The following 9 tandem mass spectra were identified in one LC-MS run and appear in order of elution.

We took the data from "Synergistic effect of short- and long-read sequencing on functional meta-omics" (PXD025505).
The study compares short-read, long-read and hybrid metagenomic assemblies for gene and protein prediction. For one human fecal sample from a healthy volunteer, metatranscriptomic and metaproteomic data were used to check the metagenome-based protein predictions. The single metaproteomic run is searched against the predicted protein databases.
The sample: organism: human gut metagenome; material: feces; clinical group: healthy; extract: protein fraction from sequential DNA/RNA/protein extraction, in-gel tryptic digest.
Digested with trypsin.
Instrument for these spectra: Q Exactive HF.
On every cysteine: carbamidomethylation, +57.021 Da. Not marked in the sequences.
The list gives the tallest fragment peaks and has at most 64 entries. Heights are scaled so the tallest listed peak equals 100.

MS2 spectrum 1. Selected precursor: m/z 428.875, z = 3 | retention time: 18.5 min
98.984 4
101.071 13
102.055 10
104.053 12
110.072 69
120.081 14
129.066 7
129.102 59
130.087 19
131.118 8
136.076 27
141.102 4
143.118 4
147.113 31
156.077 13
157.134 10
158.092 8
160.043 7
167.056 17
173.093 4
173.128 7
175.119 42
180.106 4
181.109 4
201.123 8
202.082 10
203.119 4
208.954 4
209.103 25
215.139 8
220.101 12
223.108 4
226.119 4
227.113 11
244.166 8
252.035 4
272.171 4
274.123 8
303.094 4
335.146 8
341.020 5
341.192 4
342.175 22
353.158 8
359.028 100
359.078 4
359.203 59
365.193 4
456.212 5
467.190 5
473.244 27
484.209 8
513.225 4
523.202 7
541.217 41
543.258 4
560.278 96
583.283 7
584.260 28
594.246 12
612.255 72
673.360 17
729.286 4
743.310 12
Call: HAGSMGAISNPSR (almost certain)
Modifications: none | Theoretical neutral mass: 1283.6041 Da | Intensity explained: 57% | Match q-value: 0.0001 | Residues the ladder does not order: H1-A2, G3-S4, M5-G6, P11-S12
Annotated peaks: y1 = 175.119 | y3 = 359.203 | y3++ = 180.106 | y4 = 473.244 | y5 = 560.278 | y6 = 673.360 | b2 = 209.103 | b4 = 353.158 | b6 = 541.217 | b7 = 612.255 | y1-NH3 = 158.092 | y3-H2O = 341.192 | y3-NH3 = 342.175 | b4-H2O = 335.146 | b6-H2O = 523.202 | b7-H2O = 594.246 | a2 = 181.109 | a6 = 513.225 | a7 = 584.260 | internal AG-CO = 101.071 | internal AG = 129.066 | internal IS-CO = 173.128 | internal IS = 201.123 | internal SN = 202.082 | imm(M) = 104.053 | imm(H) = 110.072

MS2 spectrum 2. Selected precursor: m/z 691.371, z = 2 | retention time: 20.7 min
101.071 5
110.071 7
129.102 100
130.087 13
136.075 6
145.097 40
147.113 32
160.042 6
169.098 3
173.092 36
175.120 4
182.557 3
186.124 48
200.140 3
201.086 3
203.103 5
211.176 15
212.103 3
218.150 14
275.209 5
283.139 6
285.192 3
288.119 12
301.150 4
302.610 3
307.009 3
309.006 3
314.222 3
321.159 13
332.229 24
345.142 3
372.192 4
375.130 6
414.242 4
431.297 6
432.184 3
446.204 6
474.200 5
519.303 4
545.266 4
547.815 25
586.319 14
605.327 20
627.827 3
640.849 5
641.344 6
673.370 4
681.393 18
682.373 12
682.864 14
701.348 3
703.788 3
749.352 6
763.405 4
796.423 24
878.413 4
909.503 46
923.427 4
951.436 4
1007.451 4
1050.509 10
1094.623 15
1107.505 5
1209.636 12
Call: TADGKLDSYVGKK (almost certain)
Modifications: none | Theoretical neutral mass: 1380.7249 Da | Intensity explained: 76% | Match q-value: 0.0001 | Residues the ladder does not order: S8-Y9
Annotated peaks: y1 = 147.113 | y2 = 275.209 | y3 = 332.229 | y4 = 431.297 | y6 = 681.393 | y7 = 796.423 | y8 = 909.503 | y9++ = 519.303 | y10 = 1094.623 | y10++ = 547.815 | y11 = 1209.636 | y11++ = 605.327 | y12++ = 640.849 | b2 = 173.092 | b3 = 288.119 | b4 = 345.142 | b6 = 586.319 | b7 = 701.348 | b9 = 951.436 | b10 = 1050.509 | y1-H2O = 129.102 | y1-NH3 = 130.087 | b11-H2O++ = 545.266 | a2 = 145.097 | p-NH3++ = 682.864 | internal GK = 186.124 | internal VGK = 285.192 | internal DGK = 301.150 | imm(Y) = 136.075

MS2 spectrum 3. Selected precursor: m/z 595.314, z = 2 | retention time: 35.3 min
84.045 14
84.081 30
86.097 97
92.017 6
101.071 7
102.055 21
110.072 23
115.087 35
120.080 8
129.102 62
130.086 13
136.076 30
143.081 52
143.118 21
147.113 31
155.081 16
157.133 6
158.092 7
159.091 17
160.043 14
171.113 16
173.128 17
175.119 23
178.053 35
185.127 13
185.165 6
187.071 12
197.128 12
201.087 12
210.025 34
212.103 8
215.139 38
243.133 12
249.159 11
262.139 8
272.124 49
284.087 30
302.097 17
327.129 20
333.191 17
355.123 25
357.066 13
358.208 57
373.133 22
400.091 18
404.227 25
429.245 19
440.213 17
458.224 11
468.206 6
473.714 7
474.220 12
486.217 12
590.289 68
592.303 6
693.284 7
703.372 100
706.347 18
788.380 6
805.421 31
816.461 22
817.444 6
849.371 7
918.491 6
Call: AAEIVNYAPNK (almost certain)
Modifications: none | Theoretical neutral mass: 1188.6139 Da | Intensity explained: 41% | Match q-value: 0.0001 | Residues the ladder does not order: P9-N10
Annotated peaks: y1 = 147.113 | y3 = 358.208 | y4 = 429.245 | y5 = 592.303 | y6 = 706.347 | y7 = 805.421 | y8 = 918.491 | b2 = 143.081 | b3 = 272.124 | y1-H2O = 129.102 | y1-NH3 = 130.086 | y7-NH3 = 788.380 | a2 = 115.087 | imm(E-H2O) = 84.045 | imm(K-NH3) = 84.081 | imm(L/I) = 86.097 | imm(E) = 102.055 | imm(Y) = 136.076

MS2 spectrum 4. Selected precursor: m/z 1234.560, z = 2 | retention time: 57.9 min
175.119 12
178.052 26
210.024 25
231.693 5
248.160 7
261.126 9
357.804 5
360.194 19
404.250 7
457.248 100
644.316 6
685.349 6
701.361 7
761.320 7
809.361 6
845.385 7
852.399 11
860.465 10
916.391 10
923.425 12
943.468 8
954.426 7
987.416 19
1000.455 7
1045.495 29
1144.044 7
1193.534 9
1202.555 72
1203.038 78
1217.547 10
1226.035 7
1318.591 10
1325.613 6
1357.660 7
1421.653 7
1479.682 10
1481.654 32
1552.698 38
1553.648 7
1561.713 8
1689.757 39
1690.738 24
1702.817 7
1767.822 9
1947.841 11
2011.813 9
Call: SGIM(ox)CTIHAYTGDQMTLDGPQR (highly likely)
Modifications: oxidation on M4 | Theoretical neutral mass: 2467.0930 Da | Intensity explained: 46% | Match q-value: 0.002 | Residues the ladder does not order: S1-I7, G12-D13, Q14-T16, L17-D18, G19-Q21
Annotated peaks: y1 = 175.119 | y4 = 457.248 | y6 = 685.349 | y9 = 1045.495 | y11 = 1217.547 | y12 = 1318.591 | y13 = 1481.654 | y14 = 1552.698 | y15 = 1689.757 | y15++ = 845.385 | b8 = 916.391 | b9 = 987.416 | b18 = 2011.813 | b7-H2O = 761.320 | b8-CH4SO = 852.399 | b18-CH4SO = 1947.841 | p-NH3++ = 1226.035

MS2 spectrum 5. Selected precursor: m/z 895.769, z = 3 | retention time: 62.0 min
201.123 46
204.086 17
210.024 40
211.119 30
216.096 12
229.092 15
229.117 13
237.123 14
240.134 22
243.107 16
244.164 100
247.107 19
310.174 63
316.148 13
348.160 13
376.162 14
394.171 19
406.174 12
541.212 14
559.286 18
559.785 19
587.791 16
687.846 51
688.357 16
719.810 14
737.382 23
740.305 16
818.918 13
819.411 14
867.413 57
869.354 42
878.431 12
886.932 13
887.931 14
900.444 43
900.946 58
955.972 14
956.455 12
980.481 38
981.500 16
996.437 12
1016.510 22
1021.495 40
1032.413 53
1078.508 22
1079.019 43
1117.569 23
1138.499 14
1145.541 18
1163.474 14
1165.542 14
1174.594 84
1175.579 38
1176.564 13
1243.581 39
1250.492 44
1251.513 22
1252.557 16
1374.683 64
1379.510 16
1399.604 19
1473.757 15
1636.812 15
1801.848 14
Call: VTGGSQNNQYYVSLGHIDQNSLYK (highly likely)
Modifications: none | Theoretical neutral mass: 2684.2831 Da | Intensity explained: 56% | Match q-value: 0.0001 | Residues the ladder does not order: V1-T2, G3-Q6, N8-Q9, S13-L14, D18-L22, Y23-K24
Annotated peaks: y2 = 310.174 | y7 = 867.413 | y8 = 980.481 | y9 = 1117.569 | y9++ = 559.286 | y10 = 1174.594 | y10++ = 587.791 | y12 = 1374.683 | y12++ = 687.846 | y13 = 1473.757 | y13++ = 737.382 | y14 = 1636.812 | y14++ = 818.918 | y15++ = 900.444 | y17++ = 1021.495 | y18++ = 1078.508 | b2 = 201.123 | y16-NH3++ = 955.972 | b3-H2O = 240.134 | b9-NH3 = 869.354 | b10-NH3 = 1032.413 | b17-NH3 = 1801.848 | b17-H2O++ = 900.946 | internal SQ = 216.096 | internal NN = 229.092 | internal ID = 229.117 | internal QN = 243.107 | y9++ isotope = 559.785 | y18++ isotope = 1079.019

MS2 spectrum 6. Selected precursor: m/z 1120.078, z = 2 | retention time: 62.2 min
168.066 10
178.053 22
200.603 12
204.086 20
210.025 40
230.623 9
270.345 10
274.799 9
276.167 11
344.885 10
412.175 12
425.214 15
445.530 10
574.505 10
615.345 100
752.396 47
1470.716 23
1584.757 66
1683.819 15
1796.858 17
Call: SVGAQLVNANGEAYIHPLETR (highly likely)
Modifications: none | Theoretical neutral mass: 2238.1393 Da | Intensity explained: 59% | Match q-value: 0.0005 | Residues the ladder does not order: S1-L6, A9-I15, P17-E19, T20-R21
Annotated peaks: y2 = 276.167 | y5 = 615.345 | y6 = 752.396 | y13 = 1470.716 | y14 = 1584.757 | y15 = 1683.819 | b5-H2O = 425.214

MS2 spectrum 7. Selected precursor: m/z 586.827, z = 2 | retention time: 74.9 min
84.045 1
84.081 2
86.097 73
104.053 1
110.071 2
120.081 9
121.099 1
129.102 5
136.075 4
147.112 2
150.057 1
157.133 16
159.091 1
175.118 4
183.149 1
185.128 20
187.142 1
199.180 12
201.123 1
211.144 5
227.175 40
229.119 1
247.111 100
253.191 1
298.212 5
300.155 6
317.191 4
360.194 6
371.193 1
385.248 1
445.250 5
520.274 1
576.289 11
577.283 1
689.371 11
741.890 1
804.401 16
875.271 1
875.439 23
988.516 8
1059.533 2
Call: LAIADIMQAAR (almost certain)
Modifications: none | Theoretical neutral mass: 1171.6383 Da | Intensity explained: 50% | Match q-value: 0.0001 | Residues the ladder does not order: L1-A2
Annotated peaks: y1 = 175.118 | y3 = 317.191 | y4 = 445.250 | y5 = 576.289 | y6 = 689.371 | y7 = 804.401 | y8 = 875.439 | y9 = 988.516 | b2 = 185.128 | b3 = 298.212 | a2 = 157.133 | internal DI-CO = 201.123 | internal DI = 229.119 | internal IAD = 300.155 | internal AIAD = 371.193 | imm(Q-NH3) = 84.045 | imm(L/I) = 86.097 | imm(M) = 104.053

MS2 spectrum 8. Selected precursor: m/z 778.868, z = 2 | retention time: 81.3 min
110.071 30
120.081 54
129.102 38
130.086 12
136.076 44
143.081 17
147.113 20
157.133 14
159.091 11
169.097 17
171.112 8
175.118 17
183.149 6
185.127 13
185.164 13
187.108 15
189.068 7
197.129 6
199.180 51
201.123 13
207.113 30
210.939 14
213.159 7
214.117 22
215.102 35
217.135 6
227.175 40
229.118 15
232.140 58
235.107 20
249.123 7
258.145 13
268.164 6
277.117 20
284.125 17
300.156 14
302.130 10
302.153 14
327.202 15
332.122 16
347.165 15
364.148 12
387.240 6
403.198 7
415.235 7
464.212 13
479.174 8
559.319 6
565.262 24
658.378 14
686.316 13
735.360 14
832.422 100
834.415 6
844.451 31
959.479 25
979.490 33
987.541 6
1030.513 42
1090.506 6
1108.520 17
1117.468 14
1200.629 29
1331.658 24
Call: VDSFEFPGLTGMEK (almost certain)
Modifications: none | Theoretical neutral mass: 1555.7228 Da | Intensity explained: 36% | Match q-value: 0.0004 | Residues the ladder does not order: V1-D2, G8-L9, G11-E13
Annotated peaks: y1 = 147.113 | y4 = 464.212 | y5 = 565.262 | y7 = 735.360 | y8 = 832.422 | y9 = 979.490 | y10 = 1108.520 | b2 = 215.102 | b3 = 302.130 | y1-H2O = 129.102 | y1-NH3 = 130.086 | y2-H2O = 258.145 | y10-H2O = 1090.506 | b3-H2O = 284.125 | a2 = 187.108 | internal PGL = 268.164 | internal SFE = 364.148 | internal LTGM = 403.198 | internal DSFE = 479.174 | imm(F) = 120.081

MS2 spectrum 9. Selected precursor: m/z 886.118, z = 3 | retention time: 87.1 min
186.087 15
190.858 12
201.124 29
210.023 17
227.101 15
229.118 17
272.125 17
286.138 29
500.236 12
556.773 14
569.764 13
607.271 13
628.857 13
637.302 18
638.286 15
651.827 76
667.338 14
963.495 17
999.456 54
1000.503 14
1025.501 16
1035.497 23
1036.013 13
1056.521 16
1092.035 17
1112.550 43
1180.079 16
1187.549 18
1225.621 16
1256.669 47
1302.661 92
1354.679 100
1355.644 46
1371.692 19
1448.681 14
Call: NAITCRPADLLEPELDKIEAEMK (highly likely)
Modifications: only the fixed ones | Theoretical neutral mass: 2655.3248 Da | Intensity explained: 56% | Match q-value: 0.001 | Residues the ladder does not order: N1-A2, I3-D9, P13-L15, D16-I18, E19-K23
Annotated peaks: y5 = 607.271 | y8 = 963.495 | y11 = 1302.661 | y11++ = 651.827 | b2 = 186.087 | b9 = 999.456 | b9++ = 500.236 | b10 = 1112.550 | b10++ = 556.773 | b11 = 1225.621 | b12 = 1354.679 | internal DL-CO = 201.124 | internal EP = 227.101 | internal DL = 229.118